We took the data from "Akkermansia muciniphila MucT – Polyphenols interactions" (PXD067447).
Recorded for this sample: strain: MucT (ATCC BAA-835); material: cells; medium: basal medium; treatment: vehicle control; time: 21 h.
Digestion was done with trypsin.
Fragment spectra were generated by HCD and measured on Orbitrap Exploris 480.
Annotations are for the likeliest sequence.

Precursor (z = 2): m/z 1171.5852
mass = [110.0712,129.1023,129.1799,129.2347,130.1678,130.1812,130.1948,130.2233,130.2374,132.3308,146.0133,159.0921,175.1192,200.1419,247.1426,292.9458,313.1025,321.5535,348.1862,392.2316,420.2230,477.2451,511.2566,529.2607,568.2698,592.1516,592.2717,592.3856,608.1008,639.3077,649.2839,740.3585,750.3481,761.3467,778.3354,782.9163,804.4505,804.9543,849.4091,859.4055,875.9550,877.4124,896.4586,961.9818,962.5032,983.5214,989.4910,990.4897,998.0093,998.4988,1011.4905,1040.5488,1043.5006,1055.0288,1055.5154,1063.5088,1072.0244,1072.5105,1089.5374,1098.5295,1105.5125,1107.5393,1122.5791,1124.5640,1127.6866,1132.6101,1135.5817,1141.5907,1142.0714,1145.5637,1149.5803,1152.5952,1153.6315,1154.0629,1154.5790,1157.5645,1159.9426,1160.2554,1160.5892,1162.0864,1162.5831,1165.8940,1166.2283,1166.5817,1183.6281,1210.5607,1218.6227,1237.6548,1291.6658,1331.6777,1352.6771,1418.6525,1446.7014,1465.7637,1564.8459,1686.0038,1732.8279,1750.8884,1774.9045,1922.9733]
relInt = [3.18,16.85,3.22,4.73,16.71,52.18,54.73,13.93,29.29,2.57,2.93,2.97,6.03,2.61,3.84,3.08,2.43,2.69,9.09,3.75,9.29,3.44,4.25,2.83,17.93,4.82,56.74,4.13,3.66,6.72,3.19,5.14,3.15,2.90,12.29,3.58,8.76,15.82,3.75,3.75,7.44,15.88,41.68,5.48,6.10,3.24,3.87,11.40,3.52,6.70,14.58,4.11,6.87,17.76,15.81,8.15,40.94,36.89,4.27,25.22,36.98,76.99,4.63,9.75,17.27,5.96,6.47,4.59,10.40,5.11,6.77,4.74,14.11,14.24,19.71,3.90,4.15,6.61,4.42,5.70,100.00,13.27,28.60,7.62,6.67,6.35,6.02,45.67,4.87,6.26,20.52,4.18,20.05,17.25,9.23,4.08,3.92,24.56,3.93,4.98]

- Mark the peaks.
  348.1862 y3, 511.2566 y4, 568.2698 y5, 639.3077 y6, 740.3585 y7, 896.4586 y8, 1011.4905 y9, 1124.5640 y10, 1237.6548 y11, 1352.6771 y12, 1465.7637 y13, 1564.8459 y14, 782.9163 y14++, 1750.8884 y16, 875.9550 y16++, 1922.9733 y18, 961.9818 y18++, 1043.5006 y19++, 1072.0244 y20++, 1107.5393 y21++, 200.1419 b2, 420.2230 b4, 477.2451 b5, 592.2717 b6, 649.2839 b7, 778.3354 b8, 877.4124 b9, 990.4897 b10, 1105.5125 b11, 1218.6227 b12, 1331.6777 b13, 1446.7014 b14, 1774.9045 b17, 998.0093 b19++, 1055.0288 b20++, 1098.5295 b21++, 129.1023 y1-H2O, 1063.5088 y20-NH3++, 859.4055 b9-H2O, 989.4910 b19-NH3++, 1089.5374 b21-H2O++, 392.2316 a4, 849.4091 a9, 1162.5831 precursor-H2O++

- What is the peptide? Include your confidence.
  KAGYGDGEVLDLIDRTAGYNSK
Confidence in the match: confident

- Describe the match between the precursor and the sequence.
  The theoretical m/z is 1171.5848, which gives an error of +0.4 ppm.

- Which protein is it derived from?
  Uncharacterized protein (Amuc_1274, B2URL4), residues 258 to 279; it is shared, with other genes numbering 1.